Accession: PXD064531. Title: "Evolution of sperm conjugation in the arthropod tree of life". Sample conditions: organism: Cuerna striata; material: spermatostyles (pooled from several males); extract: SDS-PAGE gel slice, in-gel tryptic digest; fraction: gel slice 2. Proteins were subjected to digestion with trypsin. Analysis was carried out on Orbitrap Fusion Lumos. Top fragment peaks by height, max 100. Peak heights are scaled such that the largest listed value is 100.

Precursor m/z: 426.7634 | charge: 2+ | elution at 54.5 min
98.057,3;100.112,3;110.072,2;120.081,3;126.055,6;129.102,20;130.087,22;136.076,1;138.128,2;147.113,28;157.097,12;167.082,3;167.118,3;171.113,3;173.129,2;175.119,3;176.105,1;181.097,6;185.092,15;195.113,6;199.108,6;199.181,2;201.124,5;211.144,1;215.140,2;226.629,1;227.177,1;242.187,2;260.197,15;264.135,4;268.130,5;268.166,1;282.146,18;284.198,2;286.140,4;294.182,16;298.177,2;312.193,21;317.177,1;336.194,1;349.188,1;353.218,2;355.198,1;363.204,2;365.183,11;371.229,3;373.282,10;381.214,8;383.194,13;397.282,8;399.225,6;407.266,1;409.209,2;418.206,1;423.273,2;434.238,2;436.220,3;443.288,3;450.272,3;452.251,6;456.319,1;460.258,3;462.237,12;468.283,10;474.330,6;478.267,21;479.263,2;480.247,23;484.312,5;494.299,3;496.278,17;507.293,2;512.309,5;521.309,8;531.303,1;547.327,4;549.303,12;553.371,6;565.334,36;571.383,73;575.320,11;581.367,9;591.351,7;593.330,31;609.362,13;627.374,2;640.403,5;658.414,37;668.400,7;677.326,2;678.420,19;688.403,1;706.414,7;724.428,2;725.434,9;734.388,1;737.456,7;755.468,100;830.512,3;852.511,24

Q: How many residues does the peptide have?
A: A total of 7 residues.

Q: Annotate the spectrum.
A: a5 at 565.334, b5 at 593.330, y1 at 147.113, b4 at 480.247, y1-17 at 130.087, y1-18 at 129.102, a6 at 678.420, y2 at 260.197, b4-18 at 462.237, b5-18 at 575.320, y3 at 373.282, b6 at 706.414, a4 at 452.251, b2-17 at 199.108, y4 at 474.330, y2-18 at 242.187, y6 at 724.428, b6-18 at 688.403, Imm-Y at 136.076, y4-18 at 456.319

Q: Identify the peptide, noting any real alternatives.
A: KSYTIIK, probability 85%
Probable co-eluting peptide: PTSLPLPK, charge 2, m/z 426.76; its peaks: b3 at 286.140, b4 at 399.225, b5 at 496.278, b6 at 609.362, y7 at 755.468